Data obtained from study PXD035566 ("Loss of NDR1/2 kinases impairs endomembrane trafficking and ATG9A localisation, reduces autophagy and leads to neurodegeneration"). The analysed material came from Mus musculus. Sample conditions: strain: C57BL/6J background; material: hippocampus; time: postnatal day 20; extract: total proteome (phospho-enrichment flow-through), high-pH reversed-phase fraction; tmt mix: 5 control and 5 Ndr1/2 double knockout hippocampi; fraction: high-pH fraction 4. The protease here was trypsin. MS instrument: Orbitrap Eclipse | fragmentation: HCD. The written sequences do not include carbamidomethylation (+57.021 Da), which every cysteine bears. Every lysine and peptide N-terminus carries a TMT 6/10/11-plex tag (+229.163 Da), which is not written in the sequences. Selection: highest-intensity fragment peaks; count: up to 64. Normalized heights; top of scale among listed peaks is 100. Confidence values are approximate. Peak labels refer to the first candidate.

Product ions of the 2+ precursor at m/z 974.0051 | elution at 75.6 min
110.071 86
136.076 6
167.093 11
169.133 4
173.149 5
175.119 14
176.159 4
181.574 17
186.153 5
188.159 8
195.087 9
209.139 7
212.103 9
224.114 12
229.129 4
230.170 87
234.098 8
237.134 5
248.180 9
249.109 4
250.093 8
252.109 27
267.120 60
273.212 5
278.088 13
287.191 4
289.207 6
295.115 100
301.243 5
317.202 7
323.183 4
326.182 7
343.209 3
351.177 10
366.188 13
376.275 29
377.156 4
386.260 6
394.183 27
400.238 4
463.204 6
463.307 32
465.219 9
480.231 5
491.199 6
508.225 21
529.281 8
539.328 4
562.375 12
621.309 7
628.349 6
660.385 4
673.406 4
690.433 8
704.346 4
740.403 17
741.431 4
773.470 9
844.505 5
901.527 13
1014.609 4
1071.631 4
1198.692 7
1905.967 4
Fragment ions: 175.12: y1 +R, 343.21: y3 +PA, 539.33: y5 +PV, 740.40: y8 +GGS, 317.20: b1 +S, 229.13: y2-NH3, 326.18: y3-NH3, 400.24: b2-CH4SO, 529.28: b3-CH4SO, 628.35: b4-CH4SO, 741.43: b5-CH4SO, 289.21: a1, 230.17: tag ion
Top candidate: SM[Oxidation]EVLSVTDGGSPVPAR [90%]
Modifications: oxidation on M2
Chemical formula: C79[13C]4H140N21[15N]O29S
Precursor mass error: -1.3 ppm
Explained intensity: 20%
Bond coverage: 5 of 16
Precursor neutral mass: 1945.996 Da
Residues the ladder does not order: M2-D9, G10-S12, P13-V14, P15-A16